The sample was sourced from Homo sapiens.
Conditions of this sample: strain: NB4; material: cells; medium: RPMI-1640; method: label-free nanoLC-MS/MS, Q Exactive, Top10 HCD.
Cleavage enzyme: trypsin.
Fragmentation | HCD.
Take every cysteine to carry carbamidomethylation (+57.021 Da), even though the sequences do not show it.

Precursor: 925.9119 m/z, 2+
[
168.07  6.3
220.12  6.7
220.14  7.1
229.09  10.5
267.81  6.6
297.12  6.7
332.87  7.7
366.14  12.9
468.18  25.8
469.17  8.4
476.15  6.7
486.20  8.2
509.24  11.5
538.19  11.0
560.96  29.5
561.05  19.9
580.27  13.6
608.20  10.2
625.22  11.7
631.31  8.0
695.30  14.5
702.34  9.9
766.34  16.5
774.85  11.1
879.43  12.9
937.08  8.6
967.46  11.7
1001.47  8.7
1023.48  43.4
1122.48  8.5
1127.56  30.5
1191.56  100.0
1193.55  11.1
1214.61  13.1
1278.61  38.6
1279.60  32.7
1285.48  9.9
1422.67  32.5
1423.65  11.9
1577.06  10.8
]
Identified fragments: y4 at 509.24, y5 at 580.27, y6 at 695.30, y7 at 766.34, y8 at 879.43, y10 at 1023.48, y12 at 1191.56, y13 at 1278.61, y15 at 1422.67, b5 at 486.20, y6-64 at 631.31, y13-64 at 1214.61, b3-18 at 297.12, b5-18 at 468.18, b5-17 at 469.17, internal-NN at 229.09
Interpretation: EANNGSSPAGSLADAM(ox)SQK
Est. probability: 99%
Theoretical neutral mass: 1849.8112 Da
Precursor error: -1.1 ppm
Intensity explained: 55%
Bonds covered: 10 of 18
Order not fixed by the main ion series: E1-N4, P8-A9, G10-S11, M16-K19